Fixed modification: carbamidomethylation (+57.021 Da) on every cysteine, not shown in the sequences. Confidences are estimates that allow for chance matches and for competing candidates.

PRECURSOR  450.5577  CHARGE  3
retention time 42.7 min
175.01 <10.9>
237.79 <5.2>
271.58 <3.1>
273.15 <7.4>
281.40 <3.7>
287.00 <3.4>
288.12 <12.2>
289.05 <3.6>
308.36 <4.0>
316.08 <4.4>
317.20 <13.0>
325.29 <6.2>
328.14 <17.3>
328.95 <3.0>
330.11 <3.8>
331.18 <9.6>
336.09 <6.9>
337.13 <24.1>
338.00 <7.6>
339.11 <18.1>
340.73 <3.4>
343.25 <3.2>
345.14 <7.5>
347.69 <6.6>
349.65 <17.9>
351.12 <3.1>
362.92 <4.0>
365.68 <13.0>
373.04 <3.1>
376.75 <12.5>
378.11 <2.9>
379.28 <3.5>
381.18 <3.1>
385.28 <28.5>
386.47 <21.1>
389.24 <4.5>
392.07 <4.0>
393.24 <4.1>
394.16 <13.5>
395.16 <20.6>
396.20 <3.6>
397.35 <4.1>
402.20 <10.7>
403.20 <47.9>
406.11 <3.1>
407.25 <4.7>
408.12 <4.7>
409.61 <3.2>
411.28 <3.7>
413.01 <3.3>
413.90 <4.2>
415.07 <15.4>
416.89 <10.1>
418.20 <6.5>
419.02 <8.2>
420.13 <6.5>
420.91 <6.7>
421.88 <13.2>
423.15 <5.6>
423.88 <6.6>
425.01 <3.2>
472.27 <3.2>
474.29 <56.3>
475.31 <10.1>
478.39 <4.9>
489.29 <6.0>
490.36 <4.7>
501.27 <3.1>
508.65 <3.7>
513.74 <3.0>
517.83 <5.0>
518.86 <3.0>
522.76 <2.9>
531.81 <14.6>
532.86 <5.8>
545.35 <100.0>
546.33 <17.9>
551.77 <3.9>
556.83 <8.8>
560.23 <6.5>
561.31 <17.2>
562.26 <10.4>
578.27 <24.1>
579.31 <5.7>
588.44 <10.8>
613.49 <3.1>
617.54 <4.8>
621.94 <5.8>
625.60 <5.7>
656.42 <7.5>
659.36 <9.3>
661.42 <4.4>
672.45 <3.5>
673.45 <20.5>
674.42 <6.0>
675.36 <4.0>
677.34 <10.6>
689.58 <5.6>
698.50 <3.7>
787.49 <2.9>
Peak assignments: none
Assignment: no reliable match

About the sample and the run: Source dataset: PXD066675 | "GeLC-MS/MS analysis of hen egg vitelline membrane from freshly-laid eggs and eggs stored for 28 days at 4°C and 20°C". The sample under study is from Gallus gallus. The study asks how the proteome of the hen egg vitelline membrane changes during 28 days of egg storage at 4 °C and at 20 °C. Membranes from freshly laid eggs and from stored eggs were pooled (six pools of four eggs per condition) and analysed by label-free GeLC-MS/MS in technical triplicate. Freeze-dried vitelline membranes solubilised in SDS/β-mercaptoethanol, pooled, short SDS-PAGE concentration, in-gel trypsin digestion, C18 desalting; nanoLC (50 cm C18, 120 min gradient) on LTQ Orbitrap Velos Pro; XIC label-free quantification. Sample details: strain: Lohmann Tradition laying hens; material: egg vitelline membrane; time: 28 days storage; treatment: storage at 20 °C. Protease used: trypsin. Note that the instrument was LTQ Orbitrap Velos. Fragments were measured at unit resolution, so match them within 0.5 m/z.